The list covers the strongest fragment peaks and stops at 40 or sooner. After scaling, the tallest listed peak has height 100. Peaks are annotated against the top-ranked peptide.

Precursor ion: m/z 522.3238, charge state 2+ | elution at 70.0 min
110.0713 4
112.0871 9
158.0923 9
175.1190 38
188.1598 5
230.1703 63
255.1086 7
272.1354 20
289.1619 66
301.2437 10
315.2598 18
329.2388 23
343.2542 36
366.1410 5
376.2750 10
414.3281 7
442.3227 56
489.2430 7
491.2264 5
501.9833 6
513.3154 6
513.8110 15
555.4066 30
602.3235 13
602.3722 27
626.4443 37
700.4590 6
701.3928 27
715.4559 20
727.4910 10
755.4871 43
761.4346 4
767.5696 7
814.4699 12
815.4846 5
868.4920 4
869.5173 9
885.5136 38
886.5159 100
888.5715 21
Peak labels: 175.1190 y1 +R; 289.1619 y2 +N; 489.2430 y4 +AE; 602.3235 y5 +L; 701.3928 y6 +V; 343.2542 b1 +[+229.1629]-L; 442.3227 b2 +V; 555.4066 b3 +L; 626.4443 b4 +A; 755.4871 b5 +E; 158.0923 y1-NH3; 272.1354 y2-NH3; 315.2598 a1; 414.3281 a2; 727.4910 a5; 513.3154 p-H2O^2; 513.8110 p-NH3^2; 112.0871 Imm-R-NH3; 230.1703 tag ion
Sequence: [+229.1629]-LVLAENR
Chance of being right: 0.99
Elemental formula: C43[13C]4H83N12[15N]O13; Bonds covered: 6 of 6; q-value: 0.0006; Protein match: Large ribosomal subunit protein uL2 (rplB, A0A2A5L381); Taxon: Lacticaseibacillus rhamnosus; Order taken from the database: none

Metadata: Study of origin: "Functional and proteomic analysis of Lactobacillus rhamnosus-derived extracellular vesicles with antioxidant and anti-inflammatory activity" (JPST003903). The biological source of the sample is Lacticaseibacillus rhamnosus. Recorded for this sample: strain: BS-Pro-8 (KCTC 15876BP); material: bacterial vesicles (extracellular vesicles and cell-derived vesicles, pooled); method: TMT 6-plex, nano-LC C18, Orbitrap Exploris 480; tmt channels: extracellular vesicles and cell-derived vesicles. Enzyme used for proteolysis: trypsin. Fragmentation | HCD.